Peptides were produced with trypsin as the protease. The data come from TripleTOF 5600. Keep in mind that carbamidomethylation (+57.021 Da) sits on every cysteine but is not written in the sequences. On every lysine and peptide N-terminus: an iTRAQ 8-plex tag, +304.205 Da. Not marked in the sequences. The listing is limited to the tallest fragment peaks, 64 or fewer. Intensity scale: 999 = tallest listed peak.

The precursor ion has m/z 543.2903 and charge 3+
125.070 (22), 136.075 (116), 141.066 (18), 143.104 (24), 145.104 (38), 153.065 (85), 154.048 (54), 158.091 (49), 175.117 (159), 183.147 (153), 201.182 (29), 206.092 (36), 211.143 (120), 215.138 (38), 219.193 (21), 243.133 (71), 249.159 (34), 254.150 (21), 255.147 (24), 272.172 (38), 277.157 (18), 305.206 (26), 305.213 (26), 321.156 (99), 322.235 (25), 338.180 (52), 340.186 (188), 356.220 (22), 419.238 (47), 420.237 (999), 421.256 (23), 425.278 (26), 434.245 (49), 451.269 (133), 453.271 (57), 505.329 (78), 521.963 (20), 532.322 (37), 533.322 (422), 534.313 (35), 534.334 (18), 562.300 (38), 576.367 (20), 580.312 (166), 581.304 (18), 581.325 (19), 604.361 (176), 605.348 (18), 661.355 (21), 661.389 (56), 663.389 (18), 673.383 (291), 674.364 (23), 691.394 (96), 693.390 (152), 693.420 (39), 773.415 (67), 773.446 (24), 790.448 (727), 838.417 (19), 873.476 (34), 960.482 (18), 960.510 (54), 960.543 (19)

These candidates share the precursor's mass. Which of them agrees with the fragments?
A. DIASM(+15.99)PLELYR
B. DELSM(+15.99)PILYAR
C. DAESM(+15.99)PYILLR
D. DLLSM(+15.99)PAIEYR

Answer: A

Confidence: very high
Annotation:
immonium Y	136.08
y1-NH3	158.09
y1	175.12
internal PL-CO	183.15
internal PL	211.14
internal LE-CO	215.14
internal LE	243.13
whole tag	305.21
y2-NH3	321.16
y2	338.18
internal PLE	340.19
b1	420.24
y3-NH3	434.25
y3	451.27
internal PLEL	453.27
a2	505.33
prec-CH4SO+++	521.96
b2	533.32
y4-H2O	562.30
a3	576.37
y4	580.31
b3	604.36
b4-H2O	673.38
b4	691.39
y5	693.39
y6-NH3	773.42
y6	790.45
b5	838.42
y7-CH4SO	873.48
y8-CH4SO	960.51